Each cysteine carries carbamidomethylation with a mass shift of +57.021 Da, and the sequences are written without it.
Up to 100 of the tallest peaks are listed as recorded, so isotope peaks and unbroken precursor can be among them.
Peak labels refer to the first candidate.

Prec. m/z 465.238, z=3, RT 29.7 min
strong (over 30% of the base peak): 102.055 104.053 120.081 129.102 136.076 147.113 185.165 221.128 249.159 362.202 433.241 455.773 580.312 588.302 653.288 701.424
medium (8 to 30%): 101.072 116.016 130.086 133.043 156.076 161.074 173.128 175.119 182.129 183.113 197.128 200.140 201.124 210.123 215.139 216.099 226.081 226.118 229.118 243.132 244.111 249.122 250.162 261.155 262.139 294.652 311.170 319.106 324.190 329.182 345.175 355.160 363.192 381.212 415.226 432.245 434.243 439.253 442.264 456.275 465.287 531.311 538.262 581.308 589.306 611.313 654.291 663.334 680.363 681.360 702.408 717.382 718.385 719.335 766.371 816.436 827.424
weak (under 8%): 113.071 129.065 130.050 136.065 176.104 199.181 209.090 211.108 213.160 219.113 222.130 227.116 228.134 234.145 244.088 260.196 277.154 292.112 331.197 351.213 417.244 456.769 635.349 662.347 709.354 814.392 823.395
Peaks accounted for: 147.113 y1 +K, 261.155 y2 +N, 362.202 y3 +T, 433.241 y4 +A, 580.312 y5 +F, 709.354 y6 +E, 823.395 y7 +N, 201.124 b2 +LS, 329.182 b3 +Q, 442.264 b4 +I, 814.392 b7 +ENE, 129.102 y1-H2O, 130.086 y1-NH3, 345.175 y3-NH3, 415.226 y4-H2O, 183.113 b2-H2O, 311.170 b3-H2O, 173.128 a2, 101.072 imm(Q), 102.055 imm(E), 120.081 imm(F), 434.243 y4 isotope
Peptide call: LSQIENEFATNK (near certain, 99%)
Chemical formula: C60H96N16O22; Matched intensity: 32%; Bonds covered: 10 of 11; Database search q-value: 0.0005; Protein's organism: Psylliodes chrysocephalus

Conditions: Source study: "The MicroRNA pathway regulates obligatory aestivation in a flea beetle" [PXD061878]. Source species: Psylliodes chrysocephalus. Conditions of this sample: material: whole body, adult females (pool of 4). Peptides were produced with trypsin as the protease. Fragmentation was carried out by HCD, with Q Exactive as the instrument.